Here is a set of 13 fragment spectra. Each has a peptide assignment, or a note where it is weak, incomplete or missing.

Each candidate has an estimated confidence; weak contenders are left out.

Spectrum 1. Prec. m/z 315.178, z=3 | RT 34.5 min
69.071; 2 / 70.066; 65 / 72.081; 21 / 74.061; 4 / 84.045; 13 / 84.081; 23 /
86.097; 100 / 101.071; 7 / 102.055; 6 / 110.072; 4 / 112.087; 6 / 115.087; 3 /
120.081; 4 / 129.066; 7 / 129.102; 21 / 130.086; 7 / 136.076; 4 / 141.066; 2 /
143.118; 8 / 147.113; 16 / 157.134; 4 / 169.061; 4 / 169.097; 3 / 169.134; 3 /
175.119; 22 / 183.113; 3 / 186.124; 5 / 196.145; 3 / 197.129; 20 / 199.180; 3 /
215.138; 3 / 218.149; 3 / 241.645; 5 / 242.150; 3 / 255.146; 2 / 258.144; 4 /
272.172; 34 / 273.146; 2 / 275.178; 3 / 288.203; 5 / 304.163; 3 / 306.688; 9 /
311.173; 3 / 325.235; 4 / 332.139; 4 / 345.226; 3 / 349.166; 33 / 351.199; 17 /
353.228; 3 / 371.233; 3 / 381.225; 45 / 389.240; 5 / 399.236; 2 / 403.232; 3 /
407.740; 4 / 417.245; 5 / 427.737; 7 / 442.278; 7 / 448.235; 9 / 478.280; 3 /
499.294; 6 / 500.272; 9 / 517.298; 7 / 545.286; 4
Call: EIRPVC[Propionamide]R
Confidence in the match: 0.90
Molecular formula: C39H70N14O11S; Monoisotopic mass: 942.5069 Da; Species: Homo sapiens; Observed mass: 942.512 Da
Peak assignments: 86.097 is Imm-L/I | 70.066 is Imm-P | 381.225 is b3-H2O | 349.166 is y2 | 175.119 is y1 | 72.081 is Imm-V | 197.129 is internal PV | 351.199 is y5 2+ | 84.045 is Imm-E-H2O | 448.235 is y3 | 102.055 is a1 | 112.087 is Imm-R-NH3 | 545.286 is y4 | 332.139 is y2-NH3 | 407.740 is y6 2+ | 215.138 is a2 | 353.228 is internal RPV | 478.280 is b4-H2O | 169.134 is internal PV-CO | 399.236 is b3 | 273.146 is y4 2+

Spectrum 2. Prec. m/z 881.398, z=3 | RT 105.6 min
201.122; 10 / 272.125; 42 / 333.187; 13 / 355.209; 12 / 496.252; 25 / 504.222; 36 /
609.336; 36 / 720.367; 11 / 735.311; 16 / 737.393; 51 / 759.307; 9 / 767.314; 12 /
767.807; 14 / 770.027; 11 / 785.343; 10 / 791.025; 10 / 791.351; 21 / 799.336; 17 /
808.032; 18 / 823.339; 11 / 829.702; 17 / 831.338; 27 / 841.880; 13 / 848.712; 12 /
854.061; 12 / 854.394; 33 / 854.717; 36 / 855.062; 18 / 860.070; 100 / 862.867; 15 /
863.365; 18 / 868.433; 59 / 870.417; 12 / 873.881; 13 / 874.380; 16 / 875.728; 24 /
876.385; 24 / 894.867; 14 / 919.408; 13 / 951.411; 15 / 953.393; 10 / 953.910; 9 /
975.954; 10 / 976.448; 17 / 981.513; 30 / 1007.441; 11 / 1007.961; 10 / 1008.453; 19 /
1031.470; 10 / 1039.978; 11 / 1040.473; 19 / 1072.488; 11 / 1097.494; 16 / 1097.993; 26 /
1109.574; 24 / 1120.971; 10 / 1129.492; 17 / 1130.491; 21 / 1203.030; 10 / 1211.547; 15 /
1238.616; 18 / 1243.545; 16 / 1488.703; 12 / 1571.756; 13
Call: GVDLDQLLDM[Oxidation]SYEQLMQLYSAR and a calcium ion in place of two protons (+37.947 Da), position not fixed by the fragments
Confidence in the match: 0.90
Species: Homo sapiens; Observed mass: 2641.172 Da
Peak assignments: 860.070 is p-CH4SO 3+ | 868.433 is y7 | 737.393 is y6 | 272.125 is b3 | 609.336 is y5 | 981.513 is y8 | 1097.993 is y18-CH4SO 2+ M+1 | 496.252 is y4 | 1109.574 is y9 | 875.728 is p-NH3 3+ | 863.365 is y14-CH4SO 2+ M+1 | 1238.616 is y10 | 1129.492 is y18 2+ | 976.448 is y16-CH4SO 2+ M+1 | 1097.494 is y18-CH4SO 2+ | 1243.545 is y20 2+ | 1211.547 is y20-CH4SO 2+ | 951.411 is y15 2+ | 862.867 is y14-CH4SO 2+ | 894.867 is y14 2+ | 919.408 is y15-CH4SO 2+ | 1571.756 is y13-CH4SO | 333.187 is y3 | 1488.703 is y12 | 720.367 is y6-NH3 | 1007.441 is b9 | 1007.961 is y16 2+ | 791.025 is y19 3+ | 1120.971 is y18-NH3 2+ | 975.954 is y16-CH4SO 2+

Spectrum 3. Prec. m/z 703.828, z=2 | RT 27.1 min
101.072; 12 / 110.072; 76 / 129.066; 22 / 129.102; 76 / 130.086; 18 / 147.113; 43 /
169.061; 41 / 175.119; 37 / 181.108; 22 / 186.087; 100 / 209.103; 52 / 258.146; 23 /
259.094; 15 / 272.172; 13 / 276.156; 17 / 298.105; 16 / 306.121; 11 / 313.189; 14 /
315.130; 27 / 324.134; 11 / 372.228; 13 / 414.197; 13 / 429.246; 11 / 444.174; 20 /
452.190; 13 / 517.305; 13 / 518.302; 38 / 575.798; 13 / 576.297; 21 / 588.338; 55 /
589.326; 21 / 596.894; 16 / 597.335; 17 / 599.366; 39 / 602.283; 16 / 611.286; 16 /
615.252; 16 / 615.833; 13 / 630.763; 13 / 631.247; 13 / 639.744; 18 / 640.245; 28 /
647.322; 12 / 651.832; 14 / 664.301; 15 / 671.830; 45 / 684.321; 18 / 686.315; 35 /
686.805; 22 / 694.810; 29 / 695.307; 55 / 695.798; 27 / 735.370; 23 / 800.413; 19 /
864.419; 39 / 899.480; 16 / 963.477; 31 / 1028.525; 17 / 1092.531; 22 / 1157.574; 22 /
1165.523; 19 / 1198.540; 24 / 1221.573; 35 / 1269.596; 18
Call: GQEEVEM[Oxidation]PSKEK
Confidence in the match: 0.75
Could also be: other (confidence 0.25)
Observed mass: 1405.641 Da
Peak assignments: 186.087 is b2 | 129.102 is y1-H2O | 588.338 is y5 | 695.307 is p-NH3 2+ | 671.830 is p-CH4SO 2+ | 147.113 is y1 | 169.061 is b2-NH3 | 864.419 is y7 | 1221.573 is y10 | 963.477 is y8 | 694.810 is p-H2O 2+ | 315.130 is b3 | 735.370 is y6 | 258.146 is y2-H2O | 1092.531 is y9 | 1157.574 is y10-CH4SO | 444.174 is b4 | 800.413 is y7-CH4SO | 130.086 is y1-NH3 | 276.156 is y2 | 1028.525 is y9-CH4SO | 611.286 is y10 2+ | 899.480 is y8-CH4SO | 298.105 is b3-NH3 | 602.283 is y10-H2O 2+ | 313.189 is internal PSK | 630.763 is b11 2+ | 101.072 is Imm-Q

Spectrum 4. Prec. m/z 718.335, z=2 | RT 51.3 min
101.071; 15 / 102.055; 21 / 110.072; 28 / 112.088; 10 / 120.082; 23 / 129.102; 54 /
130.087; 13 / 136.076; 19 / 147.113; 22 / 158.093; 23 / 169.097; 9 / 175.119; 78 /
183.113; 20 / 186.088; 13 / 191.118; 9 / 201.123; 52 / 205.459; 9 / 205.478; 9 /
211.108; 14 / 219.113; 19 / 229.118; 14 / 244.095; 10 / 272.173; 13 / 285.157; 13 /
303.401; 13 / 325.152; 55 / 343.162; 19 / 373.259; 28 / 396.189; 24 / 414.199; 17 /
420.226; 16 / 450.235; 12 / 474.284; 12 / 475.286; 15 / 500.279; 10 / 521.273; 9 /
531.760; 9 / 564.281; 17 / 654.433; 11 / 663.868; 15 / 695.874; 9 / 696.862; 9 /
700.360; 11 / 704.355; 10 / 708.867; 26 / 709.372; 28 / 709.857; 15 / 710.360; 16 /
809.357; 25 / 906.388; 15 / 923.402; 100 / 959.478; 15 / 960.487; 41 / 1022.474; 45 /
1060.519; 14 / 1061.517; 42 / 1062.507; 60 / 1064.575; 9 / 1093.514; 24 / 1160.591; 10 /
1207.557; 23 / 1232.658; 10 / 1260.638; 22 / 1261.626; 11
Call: EVNAVNC[Propionamide]NTSWK
Confidence in the match: 0.75
Could also be: other (confidence 0.25)
Observed mass: 1434.655 Da
Peak assignments: 923.402 is y7 | 325.152 is b3-H2O | 129.102 is y1-H2O | 201.123 is a2 | 1022.474 is y8 | 809.357 is y6 | 396.189 is b4-H2O | 1093.514 is y9 | 1207.557 is y10 | 147.113 is y1 | 102.055 is a1 | 343.162 is b3 | 414.199 is b4 | 420.226 is y3 | 906.388 is y7-NH3 | 211.108 is b2-H2O | 229.118 is b2 | 130.087 is y1-NH3 | 285.157 is internal VNA | 521.273 is y4

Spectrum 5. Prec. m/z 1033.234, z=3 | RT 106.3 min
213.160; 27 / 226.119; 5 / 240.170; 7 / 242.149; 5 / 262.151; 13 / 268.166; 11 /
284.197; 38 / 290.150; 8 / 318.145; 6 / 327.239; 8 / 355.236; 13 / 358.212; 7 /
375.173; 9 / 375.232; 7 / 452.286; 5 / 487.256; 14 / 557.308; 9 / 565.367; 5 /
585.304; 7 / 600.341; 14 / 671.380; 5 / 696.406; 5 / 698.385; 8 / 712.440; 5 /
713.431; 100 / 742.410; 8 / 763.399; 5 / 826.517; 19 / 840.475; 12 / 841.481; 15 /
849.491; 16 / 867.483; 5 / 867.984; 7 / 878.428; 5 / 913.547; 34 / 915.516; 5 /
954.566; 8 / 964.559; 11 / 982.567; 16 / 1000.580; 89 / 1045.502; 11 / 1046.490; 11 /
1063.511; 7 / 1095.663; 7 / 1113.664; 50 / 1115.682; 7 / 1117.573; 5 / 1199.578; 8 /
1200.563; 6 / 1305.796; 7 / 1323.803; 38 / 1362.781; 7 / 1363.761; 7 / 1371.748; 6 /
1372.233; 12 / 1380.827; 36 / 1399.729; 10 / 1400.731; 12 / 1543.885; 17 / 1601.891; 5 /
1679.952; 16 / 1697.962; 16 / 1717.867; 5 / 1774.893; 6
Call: LVAAPLFELYDN[Ammonia-loss]APGYGPIISSLPQLLSR
Confidence in the match: 0.70
Could also be: other (confidence 0.30)
Observed mass: 3096.680 Da
Peak assignments: 713.431 is y6 | 1000.580 is y9 | 1113.664 is y10 | 284.197 is b3 | 1323.803 is y12 | 1380.827 is y13 | 913.547 is y8 | 213.160 is b2 | 826.517 is y7 | 1543.885 is y14 | 1697.962 is y16 | 982.567 is y9-H2O | 1679.952 is y16-H2O | 849.491 is y16 2+ | 841.481 is b8 | 487.256 is internal PLFE | 600.341 is internal PLFEL | 262.151 is y2 | 355.236 is b4 | 840.475 is y16-H2O 2+ | 1372.233 is y25 2+ | 268.166 is internal GPI | 327.239 is a4 | 954.566 is b9 | 375.232 is y3 | 585.304 is internal PGYGPI | 1095.663 is y10-H2O | 1305.796 is y12-H2O | 358.212 is y3-NH3 | 318.145 is internal PGY | 1774.893 is b17 | 226.119 is internal PQ | 565.367 is b6 | 712.440 is b7 | 1717.867 is b16 | 763.399 is internal PLFELY | 696.406 is y6-NH3 | 242.149 is internal QL | 452.286 is b5

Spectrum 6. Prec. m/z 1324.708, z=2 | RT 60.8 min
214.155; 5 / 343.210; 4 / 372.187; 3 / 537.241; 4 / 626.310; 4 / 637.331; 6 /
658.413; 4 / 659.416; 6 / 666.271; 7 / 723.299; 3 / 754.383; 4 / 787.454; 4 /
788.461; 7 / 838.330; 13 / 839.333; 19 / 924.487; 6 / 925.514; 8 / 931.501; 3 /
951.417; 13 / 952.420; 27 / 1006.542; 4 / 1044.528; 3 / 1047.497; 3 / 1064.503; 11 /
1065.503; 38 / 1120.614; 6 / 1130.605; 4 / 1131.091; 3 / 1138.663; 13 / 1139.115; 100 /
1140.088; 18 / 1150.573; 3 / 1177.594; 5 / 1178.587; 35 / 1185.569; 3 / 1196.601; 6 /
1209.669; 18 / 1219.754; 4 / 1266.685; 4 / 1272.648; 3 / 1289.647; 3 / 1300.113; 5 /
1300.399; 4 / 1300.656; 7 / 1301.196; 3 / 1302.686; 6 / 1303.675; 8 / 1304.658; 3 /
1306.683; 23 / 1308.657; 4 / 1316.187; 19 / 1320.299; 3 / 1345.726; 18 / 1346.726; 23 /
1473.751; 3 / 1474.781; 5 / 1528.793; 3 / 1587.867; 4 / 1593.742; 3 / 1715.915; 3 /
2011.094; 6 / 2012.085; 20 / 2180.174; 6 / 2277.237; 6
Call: NKEPPAPAQQLQ[Deamidated]PQPVAVQGPEPAR
Confidence in the match: 0.65
Could also be: NKEPPAPAQQLQPQ[Deamidated]PVAVQGPEPAR (confidence 0.20)
Species: Homo sapiens; Observed mass: 2647.401 Da
Peak assignments, taking the likeliest candidate: 1139.115 is y22 2+ | 1346.726 is y13 M+1 | 2012.085 is y19 | 1316.187 is p-NH3 2+ | 1345.726 is y13 | 1303.675 is b12 | 1120.614 is y11 | 924.487 is y9 | 637.331 is b6 | 2277.237 is y22 | 2180.174 is y21 | 1474.781 is y14 | 343.210 is y3 | 1006.542 is y19 2+ | 754.383 is y7 | 1587.867 is y15 | 1130.605 is y22-NH3 2+ | 1528.793 is b14 | 1715.915 is y16 | 372.187 is b3 | 1044.528 is b10-NH3

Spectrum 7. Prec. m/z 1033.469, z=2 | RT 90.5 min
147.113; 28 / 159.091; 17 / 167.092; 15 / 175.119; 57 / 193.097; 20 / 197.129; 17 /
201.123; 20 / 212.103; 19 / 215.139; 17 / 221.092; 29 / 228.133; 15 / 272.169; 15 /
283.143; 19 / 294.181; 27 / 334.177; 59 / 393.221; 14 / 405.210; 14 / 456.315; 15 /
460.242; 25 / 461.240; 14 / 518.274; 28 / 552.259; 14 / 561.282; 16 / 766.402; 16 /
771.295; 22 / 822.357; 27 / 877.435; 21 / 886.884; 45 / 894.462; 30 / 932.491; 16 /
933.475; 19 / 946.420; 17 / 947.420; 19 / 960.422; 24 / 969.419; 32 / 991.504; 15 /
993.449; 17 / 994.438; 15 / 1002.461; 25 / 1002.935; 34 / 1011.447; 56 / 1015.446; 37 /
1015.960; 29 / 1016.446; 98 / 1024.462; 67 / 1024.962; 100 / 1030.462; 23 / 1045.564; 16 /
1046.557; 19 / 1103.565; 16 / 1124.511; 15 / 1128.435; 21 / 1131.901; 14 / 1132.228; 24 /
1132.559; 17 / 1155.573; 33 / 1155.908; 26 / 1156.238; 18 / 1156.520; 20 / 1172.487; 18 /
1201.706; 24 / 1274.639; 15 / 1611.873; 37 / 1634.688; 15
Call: GYLVTQDELDQTLEEFK, carrying a calcium ion in place of two protons (+37.947 Da) at an undetermined site
Confidence in the match: 0.40
Could also be: other (confidence 0.60)
Observed mass: 2064.923 Da
Peak assignments: 1024.962 is p-NH3 2+ | 1024.462 is p-H2O 2+ | 334.177 is b3 | 894.462 is y7 | 221.092 is b2 | 147.113 is y1 | 294.181 is y2 | 877.435 is y7-NH3 | 193.097 is a2 | 1172.487 is b10 | 766.402 is y6 | 405.210 is y3-H2O | 552.259 is y4

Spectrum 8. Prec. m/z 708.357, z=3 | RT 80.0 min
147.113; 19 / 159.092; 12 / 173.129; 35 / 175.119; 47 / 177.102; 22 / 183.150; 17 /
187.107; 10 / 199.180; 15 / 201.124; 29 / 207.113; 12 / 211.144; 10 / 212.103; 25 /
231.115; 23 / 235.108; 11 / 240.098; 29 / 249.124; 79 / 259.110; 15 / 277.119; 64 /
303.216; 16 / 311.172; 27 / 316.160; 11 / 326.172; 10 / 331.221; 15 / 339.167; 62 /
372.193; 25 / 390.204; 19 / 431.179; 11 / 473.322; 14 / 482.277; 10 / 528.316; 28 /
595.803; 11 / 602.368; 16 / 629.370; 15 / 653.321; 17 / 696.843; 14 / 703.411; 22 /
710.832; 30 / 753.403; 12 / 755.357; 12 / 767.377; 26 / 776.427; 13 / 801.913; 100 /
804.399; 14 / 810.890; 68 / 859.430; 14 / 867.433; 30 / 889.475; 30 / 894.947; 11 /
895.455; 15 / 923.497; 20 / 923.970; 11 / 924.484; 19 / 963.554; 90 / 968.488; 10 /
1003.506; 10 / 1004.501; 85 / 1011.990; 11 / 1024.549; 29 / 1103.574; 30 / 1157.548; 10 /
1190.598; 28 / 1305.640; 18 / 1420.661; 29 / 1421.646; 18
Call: EFLLSLDDSVDE[Carbamidomethyl]TEAVKR
Confidence in the match: 0.75
Could also be: other (confidence 0.25)
Observed mass: 2122.049 Da
Peak assignments: 1004.501 is y8 | 249.124 is a2 | 810.890 is y14 2+ | 277.119 is b2 | 175.119 is y1 | 173.129 is internal LS-CO | 867.433 is y15 2+ | 889.475 is y7 | 1103.574 is y9 | 710.832 is y12 2+ | 201.124 is internal LS | 1420.661 is b12 | 1190.598 is y10 | 767.377 is y13 2+ | 372.193 is b3-H2O | 703.411 is b6 | 390.204 is b3 | 1305.640 is y11 | 653.321 is y11 2+ | 602.368 is y5 | 303.216 is y2 | 259.110 is b2-H2O | 473.322 is y4 | 595.803 is y10 2+ | 431.179 is internal SLDD | 923.970 is y16 2+ | 187.107 is internal SV

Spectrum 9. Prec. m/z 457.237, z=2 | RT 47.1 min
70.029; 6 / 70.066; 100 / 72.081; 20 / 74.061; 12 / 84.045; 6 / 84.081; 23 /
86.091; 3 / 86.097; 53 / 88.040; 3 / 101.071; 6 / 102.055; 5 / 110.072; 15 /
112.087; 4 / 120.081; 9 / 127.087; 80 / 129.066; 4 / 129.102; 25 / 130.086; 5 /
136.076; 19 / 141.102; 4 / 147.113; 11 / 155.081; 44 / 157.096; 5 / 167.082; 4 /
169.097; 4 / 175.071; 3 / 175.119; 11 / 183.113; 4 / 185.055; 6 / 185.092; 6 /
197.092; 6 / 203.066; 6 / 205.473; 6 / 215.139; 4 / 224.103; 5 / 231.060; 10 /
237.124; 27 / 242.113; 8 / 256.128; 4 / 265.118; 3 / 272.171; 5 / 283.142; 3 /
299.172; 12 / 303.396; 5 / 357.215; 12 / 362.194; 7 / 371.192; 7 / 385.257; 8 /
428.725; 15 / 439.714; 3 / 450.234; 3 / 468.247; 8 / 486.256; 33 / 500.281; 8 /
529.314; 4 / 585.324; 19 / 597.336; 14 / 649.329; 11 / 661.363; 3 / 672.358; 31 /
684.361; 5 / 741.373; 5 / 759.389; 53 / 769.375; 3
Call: GPSSVED[Dehydrated]IK
Confidence in the match: 0.85
Could also be: other (confidence 0.15)
Molecular formula: C39H64N10O15; Monoisotopic mass: 912.4553 Da; Species: Homo sapiens; Observed mass: 912.459 Da
Peak assignments: 70.066 is Imm-P | 127.087 is a2 | 86.097 is Imm-L/I | 759.389 is y7 | 155.081 is b2 | 486.256 is y4 | 672.358 is y6 | 129.102 is y1-H2O | 84.081 is Imm-K-NH3 | 72.081 is Imm-V | 585.324 is y5 | 428.725 is y8 2+ | 357.215 is y3 | 147.113 is y1 | 468.247 is y4-H2O | 242.113 is b3 | 371.192 is y7-H2O 2+ | 84.045 is Imm-E-H2O | 185.092 is internal PS | 102.055 is Imm-E | 741.373 is y7-H2O | 157.096 is internal PS-CO | 130.086 is y1-NH3 | 224.103 is b3-H2O | 167.082 is internal PS-H2O | 175.071 is internal SS

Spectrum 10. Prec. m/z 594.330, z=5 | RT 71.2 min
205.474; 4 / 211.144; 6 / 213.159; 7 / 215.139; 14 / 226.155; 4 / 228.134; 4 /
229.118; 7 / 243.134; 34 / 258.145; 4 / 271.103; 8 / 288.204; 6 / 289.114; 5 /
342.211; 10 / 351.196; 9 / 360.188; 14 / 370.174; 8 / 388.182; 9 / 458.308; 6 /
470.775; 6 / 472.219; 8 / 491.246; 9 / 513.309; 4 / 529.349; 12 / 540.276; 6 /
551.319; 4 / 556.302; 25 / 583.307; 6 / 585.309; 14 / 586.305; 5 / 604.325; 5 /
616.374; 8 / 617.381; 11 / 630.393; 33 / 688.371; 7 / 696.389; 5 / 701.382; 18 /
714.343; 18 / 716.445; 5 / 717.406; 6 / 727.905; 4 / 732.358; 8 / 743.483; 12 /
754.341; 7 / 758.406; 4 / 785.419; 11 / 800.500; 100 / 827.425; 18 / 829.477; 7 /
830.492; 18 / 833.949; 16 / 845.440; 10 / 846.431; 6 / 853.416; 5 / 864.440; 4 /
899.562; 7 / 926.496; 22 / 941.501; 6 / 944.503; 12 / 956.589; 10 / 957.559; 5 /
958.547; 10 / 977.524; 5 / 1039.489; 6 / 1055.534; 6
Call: KPLPDHVSIVEPKDE[Carbamidomethyl]ILPTTPISEQK
Confidence in the match: 0.10
Could also be: KPLPDHVSIVE[Carbamidomethyl]PKDEILPTTPISEQK (confidence 0.10); KPLPDHVSIVEPK[Carbamidomethyl]DEILPTTPISEQK (confidence 0.05); KPLPDHVSIVEPKD[Carbamidomethyl]EILPTTPISEQK (confidence 0.05); other (confidence 0.70)
Observed mass: 2966.614 Da
Peak assignments, taking the likeliest candidate: 701.382 is y6 | 491.246 is y4 | 351.196 is y6 2+ | 688.371 is b6 | 941.501 is y16 2+ | 604.325 is y5 | 226.155 is b2 | 258.145 is y2-NH3 | 551.319 is b5

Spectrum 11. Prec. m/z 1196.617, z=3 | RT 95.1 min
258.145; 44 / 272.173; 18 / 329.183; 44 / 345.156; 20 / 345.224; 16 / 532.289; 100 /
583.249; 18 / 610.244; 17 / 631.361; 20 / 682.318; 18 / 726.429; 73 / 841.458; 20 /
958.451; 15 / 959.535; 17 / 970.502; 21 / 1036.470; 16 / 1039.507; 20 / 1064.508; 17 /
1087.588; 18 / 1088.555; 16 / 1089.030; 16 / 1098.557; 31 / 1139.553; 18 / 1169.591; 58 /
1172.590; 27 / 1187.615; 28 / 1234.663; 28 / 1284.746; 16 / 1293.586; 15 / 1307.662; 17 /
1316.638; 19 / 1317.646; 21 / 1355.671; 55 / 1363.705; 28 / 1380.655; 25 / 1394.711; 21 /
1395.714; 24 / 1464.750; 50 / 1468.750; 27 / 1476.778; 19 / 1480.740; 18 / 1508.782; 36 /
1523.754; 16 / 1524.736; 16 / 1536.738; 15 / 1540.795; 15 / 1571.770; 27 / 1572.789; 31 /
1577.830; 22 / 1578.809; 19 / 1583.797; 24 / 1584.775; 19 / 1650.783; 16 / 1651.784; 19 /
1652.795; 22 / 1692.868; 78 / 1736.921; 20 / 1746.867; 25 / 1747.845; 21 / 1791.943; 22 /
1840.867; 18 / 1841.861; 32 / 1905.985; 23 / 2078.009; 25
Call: SVAAIEGNLQLLDVIHYVNGVSTQGM[Oxidation]TLEEVNR via the M+2 peak
Confidence in the match: 0.80
Could also be: other (confidence 0.20)
Observed mass: 3586.829 Da (M+2 peak)
Peak assignments: 329.183 is b4 | 258.145 is b3 | 1572.789 is y28 2+ | 1363.705 is b26 2+ | 1380.655 is y12 | 1652.795 is y15 M+2 | 1651.784 is y15 M+1 | 682.318 is y12-NH3 2+ | 1064.508 is y9 | 959.535 is b18-H2O 2+ | 1650.783 is y15 | 1536.738 is y14 | 1540.795 is y28-CH4SO 2+

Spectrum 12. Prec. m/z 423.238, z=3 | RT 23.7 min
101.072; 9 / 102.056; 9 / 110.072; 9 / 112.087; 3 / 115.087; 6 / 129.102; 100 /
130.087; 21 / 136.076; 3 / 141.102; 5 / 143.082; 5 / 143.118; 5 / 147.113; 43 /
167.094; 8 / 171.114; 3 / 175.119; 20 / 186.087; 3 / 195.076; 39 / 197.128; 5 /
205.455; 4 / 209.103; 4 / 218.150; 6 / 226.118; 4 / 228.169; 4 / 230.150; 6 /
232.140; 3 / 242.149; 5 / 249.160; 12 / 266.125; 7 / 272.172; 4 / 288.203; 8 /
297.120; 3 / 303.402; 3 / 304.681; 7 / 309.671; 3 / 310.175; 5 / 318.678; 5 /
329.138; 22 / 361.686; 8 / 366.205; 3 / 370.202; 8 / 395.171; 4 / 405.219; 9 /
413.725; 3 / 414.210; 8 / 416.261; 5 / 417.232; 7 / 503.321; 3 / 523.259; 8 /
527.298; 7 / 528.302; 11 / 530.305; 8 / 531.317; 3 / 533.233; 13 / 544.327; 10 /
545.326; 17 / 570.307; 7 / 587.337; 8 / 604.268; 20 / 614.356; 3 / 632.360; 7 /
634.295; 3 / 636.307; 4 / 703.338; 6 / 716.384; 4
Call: HAE[Carbamidomethyl]KIEEVKK
Confidence in the match: 0.50
Could also be: H[Carbamidomethyl]AEKIEEVKK (confidence 0.15); [Carbamidomethyl]-HAEKIEEVKK (confidence 0.10); other (confidence 0.25)
Observed mass: 1266.692 Da
Peak assignments, taking the likeliest candidate: 129.102 is y1-H2O | 147.113 is y1 | 130.087 is y1-NH3 | 110.072 is Imm-H | 102.056 is Imm-E | 530.305 is y8 2+ | 523.259 is b4 | 417.232 is p-H2O 3+ | 632.360 is y5 | 318.678 is b5 2+ | 395.171 is b3 | 209.103 is b2 | 309.671 is b5-H2O 2+ | 614.356 is y5-H2O | 503.321 is y4

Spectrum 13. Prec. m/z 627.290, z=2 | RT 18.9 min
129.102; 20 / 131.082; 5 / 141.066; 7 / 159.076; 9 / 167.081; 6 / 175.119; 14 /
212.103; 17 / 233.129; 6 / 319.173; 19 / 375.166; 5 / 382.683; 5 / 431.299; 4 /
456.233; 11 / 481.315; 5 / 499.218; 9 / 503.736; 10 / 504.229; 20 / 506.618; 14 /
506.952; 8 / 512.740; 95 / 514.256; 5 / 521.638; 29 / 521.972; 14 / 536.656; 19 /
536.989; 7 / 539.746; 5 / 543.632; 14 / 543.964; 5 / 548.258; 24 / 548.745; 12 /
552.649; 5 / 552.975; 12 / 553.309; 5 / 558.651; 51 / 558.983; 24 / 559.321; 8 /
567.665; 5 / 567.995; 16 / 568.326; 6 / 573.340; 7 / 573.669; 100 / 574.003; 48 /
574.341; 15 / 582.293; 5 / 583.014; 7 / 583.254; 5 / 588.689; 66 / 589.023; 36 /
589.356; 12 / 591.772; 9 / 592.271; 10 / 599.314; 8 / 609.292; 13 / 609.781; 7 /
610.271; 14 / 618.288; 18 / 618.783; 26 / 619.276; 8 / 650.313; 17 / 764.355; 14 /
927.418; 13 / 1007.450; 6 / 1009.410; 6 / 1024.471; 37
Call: ASAPYNH[Carbamidomethyl]HGSR
Confidence in the match: 0.70
Could also be: other (confidence 0.30)
Observed mass: 1252.565 Da
Peak assignments: 512.740 is y8 2+ | 1024.471 is y8 | 618.783 is p-NH3 2+ | 548.258 is y9 2+ | 504.229 is y8-NH3 2+ | 319.173 is y3 | 618.288 is p-H2O 2+ | 650.313 is y5 | 212.103 is b3-H2O | 764.355 is y6 | 175.119 is y1 | 927.418 is y7 | 456.233 is y4 | 503.736 is y8-H2O 2+ | 592.271 is y10 2+ M+1 | 159.076 is b2 | 591.772 is y10 2+ | 141.066 is b2-H2O | 1007.450 is y8-NH3 | 375.166 is internal PYN | 539.746 is y9-NH3 2+ | 382.683 is y6 2+ | 131.082 is a2

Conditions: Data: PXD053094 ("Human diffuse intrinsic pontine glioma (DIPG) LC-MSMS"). The sample was prepared from Homo sapiens. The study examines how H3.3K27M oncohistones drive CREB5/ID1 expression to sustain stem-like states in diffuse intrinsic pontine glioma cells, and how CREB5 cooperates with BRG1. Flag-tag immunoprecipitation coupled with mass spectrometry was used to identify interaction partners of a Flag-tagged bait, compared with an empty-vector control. Sample details: material: anti-Flag immunoprecipitate from whole-cell lysate; extract: Flag affinity pull-down, SDS-PAGE gel bands. Digestion enzyme: trypsin. Acquisition: HCD on Q Exactive HF.